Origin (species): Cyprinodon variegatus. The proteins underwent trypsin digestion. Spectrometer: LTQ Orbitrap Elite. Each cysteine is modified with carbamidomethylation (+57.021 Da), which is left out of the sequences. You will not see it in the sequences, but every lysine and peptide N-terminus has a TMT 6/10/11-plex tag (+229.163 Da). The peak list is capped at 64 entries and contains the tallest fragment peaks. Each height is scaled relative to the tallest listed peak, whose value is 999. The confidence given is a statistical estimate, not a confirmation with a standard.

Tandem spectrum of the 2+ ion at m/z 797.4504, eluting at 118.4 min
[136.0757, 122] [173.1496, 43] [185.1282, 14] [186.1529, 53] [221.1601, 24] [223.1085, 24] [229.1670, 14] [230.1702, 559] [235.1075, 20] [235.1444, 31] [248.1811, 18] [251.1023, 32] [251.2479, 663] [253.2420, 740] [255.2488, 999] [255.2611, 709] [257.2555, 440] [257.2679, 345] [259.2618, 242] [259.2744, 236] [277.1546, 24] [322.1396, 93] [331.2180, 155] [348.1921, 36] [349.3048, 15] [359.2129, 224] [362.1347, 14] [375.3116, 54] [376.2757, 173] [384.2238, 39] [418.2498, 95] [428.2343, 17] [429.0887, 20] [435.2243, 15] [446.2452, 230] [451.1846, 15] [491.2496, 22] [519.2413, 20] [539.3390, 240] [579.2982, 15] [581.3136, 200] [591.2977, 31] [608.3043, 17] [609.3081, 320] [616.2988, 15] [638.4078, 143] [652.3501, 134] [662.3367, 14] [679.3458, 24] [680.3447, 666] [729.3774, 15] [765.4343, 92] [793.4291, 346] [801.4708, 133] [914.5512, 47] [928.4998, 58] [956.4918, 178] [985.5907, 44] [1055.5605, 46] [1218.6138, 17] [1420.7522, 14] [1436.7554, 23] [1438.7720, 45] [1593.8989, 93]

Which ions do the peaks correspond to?
y1+ +K (376.2757); y2+ +Y (539.3390); y3+ +V (638.4078); y4+ +Y (801.4708); y5+ +I (914.5512); y6+ +A (985.5907); b1+ +E (359.2129); b2+ +S (446.2452); b3+ +Y (609.3081); b4+ +A (680.3447); b5+ +I (793.4291); b6+ +Y (956.4918); b7+ +V (1055.5605); b8+ +Y (1218.6138); b2-H2O+ (428.2343); b3-H2O+ (591.2977); b4-H2O+ (662.3367); a1+ (331.2180); a2+ (418.2498); a3+ (581.3136); a4+ (652.3501); a5+ (765.4343); a6+ (928.4998); prec+ (1593.8989); int(SYA) (322.1396); int(YAI) (348.1921); int(SYAI) (435.2243); Imm-Y (136.0757); whole tag (230.1702)

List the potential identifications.
ESYAIYVYK (confident)

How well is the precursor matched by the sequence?
From the calculated m/z, 797.4501, an error of +0.4 ppm follows.

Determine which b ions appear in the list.
b1, b2, b3, b4, b5, b6, b7 and b8.